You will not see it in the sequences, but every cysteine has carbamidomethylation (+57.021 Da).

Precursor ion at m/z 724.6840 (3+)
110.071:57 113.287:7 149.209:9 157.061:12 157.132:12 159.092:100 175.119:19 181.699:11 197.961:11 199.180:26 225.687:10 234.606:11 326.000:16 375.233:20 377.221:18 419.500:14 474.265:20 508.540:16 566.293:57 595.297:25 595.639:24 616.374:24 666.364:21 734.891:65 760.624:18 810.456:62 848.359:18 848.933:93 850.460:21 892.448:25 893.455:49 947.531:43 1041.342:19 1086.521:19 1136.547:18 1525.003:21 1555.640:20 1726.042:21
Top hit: SDWSPMHEAAIHGHQLSLR (prob. 99%)
PTMs: none
Theoretical neutral mass: 2171.0331 Da
Share of listed intensity explained: 56%
Backbone bonds with an ion: 10 of 18
Species: Homo sapiens
Peak identities: {"H immonium": 110.071, "W immonium": 159.092, "y1": 175.119, "y3": 375.233, "y6^2": 377.221, "y8^2": 474.265, "y5": 616.374, "y12^2": 666.364, "y13^2": 734.891, "y7": 810.456, "y15^2": 848.933, "y16^2": 892.448, "y8": 947.531, "prec^2": 1086.521}

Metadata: The specimen is from Homo sapiens. Spectra were acquired by HCD fragmentation.